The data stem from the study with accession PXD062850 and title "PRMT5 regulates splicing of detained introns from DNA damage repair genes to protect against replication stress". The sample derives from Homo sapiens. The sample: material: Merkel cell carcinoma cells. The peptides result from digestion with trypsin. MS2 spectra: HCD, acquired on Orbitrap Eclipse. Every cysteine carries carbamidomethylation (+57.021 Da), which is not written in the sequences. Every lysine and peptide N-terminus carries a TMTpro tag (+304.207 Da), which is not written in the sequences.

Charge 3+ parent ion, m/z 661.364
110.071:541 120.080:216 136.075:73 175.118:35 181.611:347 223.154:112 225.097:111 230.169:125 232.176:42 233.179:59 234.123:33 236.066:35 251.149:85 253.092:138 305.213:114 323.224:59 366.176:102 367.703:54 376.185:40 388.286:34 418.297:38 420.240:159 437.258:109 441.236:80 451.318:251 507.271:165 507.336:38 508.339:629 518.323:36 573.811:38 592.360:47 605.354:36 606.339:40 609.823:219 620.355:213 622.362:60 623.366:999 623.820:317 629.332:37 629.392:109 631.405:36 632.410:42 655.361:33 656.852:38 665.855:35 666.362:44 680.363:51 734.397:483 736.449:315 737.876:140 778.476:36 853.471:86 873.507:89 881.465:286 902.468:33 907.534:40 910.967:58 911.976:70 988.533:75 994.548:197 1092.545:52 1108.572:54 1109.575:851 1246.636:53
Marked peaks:
| m/z | ion |
|---|---|
| 623.366 | y3 |
| 1109.575 | b7 |
| 508.339 | y2 |
| 110.071 | H immonium |
| 734.397 | b4 |
| 623.820 | b8++ |
| 736.449 | y4 |
| 881.465 | b5 |
| 451.318 | y1 |
| 120.080 | F immonium |
| 620.355 | b3 |
| 994.548 | b6 |
| 507.271 | b2 |
| 420.240 | b1 |
| 737.876 | b10++ |
| 253.092 | int(DH) |
| 305.213 | cleaved tag |
| 223.154 | int(HI-CO) |
| 225.097 | int(DH-CO) |
| 437.258 | y5++ |
| 366.176 | int(LDH) |
| 873.507 | y5 |
| 853.471 | a5 |
| 251.149 | int(HI) |
| 988.533 | y6 |
| 1246.636 | b8 |
| 1092.545 | b7-NH3 |
| 680.363 | b9++ |
| 592.360 | a3 |
| 606.339 | y3-NH3 |
| 376.185 | int(FLD) |
| 605.354 | y3-H2O |
| 655.361 | precursor-H2O+++ |
Peptide: DSINFLDHIN[Deamidated]GK - almost certain, 99%
Elemental formula: C76[13C]14H142N18[15N]4O27 | Theoretical neutral mass: 1981.0766 Da | Share of listed intensity explained: 78% | Bond coverage: 11 of 11 | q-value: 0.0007 | Measured neutral mass: 1981.070 Da